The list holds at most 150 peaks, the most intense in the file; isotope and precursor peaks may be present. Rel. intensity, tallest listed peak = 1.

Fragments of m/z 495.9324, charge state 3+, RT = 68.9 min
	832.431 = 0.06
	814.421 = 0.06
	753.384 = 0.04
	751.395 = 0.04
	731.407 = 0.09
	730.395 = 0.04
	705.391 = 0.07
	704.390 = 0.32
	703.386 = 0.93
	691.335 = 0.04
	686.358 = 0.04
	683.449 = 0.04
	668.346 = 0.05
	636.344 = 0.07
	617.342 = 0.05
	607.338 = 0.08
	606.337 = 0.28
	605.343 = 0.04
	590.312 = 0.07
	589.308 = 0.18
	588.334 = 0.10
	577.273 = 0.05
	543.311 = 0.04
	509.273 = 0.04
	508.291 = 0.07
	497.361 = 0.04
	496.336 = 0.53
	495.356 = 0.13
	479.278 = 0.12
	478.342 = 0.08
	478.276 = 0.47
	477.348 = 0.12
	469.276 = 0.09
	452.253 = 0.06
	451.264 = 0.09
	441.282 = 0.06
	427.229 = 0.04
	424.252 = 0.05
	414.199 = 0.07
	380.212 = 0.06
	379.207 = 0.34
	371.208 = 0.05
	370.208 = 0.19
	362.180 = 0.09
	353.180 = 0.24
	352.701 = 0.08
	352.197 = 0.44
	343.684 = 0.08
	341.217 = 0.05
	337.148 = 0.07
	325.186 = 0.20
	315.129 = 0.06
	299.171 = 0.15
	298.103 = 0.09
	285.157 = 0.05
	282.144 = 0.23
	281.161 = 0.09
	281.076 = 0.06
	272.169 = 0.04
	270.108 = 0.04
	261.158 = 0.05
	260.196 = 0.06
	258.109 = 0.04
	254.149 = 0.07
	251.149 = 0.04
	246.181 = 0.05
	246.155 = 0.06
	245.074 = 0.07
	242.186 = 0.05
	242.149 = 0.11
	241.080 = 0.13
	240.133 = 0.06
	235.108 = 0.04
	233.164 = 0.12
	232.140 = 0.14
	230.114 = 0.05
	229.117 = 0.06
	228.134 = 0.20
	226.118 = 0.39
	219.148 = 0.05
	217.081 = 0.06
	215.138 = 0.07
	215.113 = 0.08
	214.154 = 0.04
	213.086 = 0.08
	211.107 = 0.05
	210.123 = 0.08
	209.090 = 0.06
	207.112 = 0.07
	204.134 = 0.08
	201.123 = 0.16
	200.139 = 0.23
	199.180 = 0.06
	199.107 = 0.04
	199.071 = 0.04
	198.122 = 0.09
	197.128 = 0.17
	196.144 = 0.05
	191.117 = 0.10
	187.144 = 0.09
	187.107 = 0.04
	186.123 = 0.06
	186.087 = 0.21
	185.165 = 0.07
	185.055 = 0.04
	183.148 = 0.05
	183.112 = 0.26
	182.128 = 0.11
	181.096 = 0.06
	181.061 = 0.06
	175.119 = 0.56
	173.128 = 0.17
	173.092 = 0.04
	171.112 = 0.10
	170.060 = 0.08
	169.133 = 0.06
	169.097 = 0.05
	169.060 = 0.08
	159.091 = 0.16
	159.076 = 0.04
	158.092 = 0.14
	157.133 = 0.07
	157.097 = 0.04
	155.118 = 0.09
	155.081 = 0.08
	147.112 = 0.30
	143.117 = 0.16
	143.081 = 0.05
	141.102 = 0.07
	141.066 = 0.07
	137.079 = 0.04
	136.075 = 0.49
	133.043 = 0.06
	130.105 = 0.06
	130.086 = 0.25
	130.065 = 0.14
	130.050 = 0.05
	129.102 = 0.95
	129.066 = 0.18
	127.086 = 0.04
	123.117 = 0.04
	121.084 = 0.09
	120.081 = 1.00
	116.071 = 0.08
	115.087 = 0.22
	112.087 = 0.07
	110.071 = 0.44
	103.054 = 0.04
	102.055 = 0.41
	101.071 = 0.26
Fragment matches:
a1	101.07
immonium E	102.06
immonium R-17	112.09
internal AA-28	115.09
immonium F	120.08
immonium F M+1	121.08
internal VG-28	129.10
internal AA	143.08
internal VA-28	143.12
internal VG	157.10
y1-17	158.09
internal VA	171.11
y1	175.12
internal GQ	186.09
internal PQ-28	198.12
a2	200.14
b2-18	210.12
b2-17	211.11
y2-17	215.11
internal PQ	226.12
b2	228.13
internal QE-28	230.11
y2	232.14
internal VAA	242.15
internal QE	258.11
b3-18	281.16
b3-17	282.14
internal VGQ	285.16
b3	299.17
internal GQE	315.13
internal PQV	325.19
internal VAAV	341.22
y6-17^2	343.68
y6^2	352.20
y6^2 M+1	352.70
b4-17	353.18
y3-17	362.18
b4	370.21
b4 M+1	371.21
y3	379.21
y3 M+1	380.21
internal VGQE	414.20
a5	441.28
b5-18	451.26
b5-17	452.25
b5	469.28
y4	478.28
y4 M+1	479.28
b6-18	508.29
b6-17	509.27
y5-17	589.31
y5-17 M+1	590.31
y5	606.34
y5 M+1	607.34
b7-18	636.34
y6-17	686.36
y6	703.39
y6 M+1	704.39
y6 M+2	705.39
y7-18	814.42
y7	832.43
Best match: QVAAVGQEPQVFGR
Conf.: 0.99
PTMs: none
Chemical formula: C65H104N20O20
Calculated mass: 1484.7736 Da
Share of listed intensity explained: 59%
Organism: Homo sapiens
Observed mass: 1484.775 Da

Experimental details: Sampled organism(s): Homo sapiens. Recorded for this sample: material: peripheral blood mononuclear cells; treatment: inflammatory stimulation plus dexamethasone; extract: cytoplasmic proteins. The sample was digested using trypsin. Frag. method: HCD.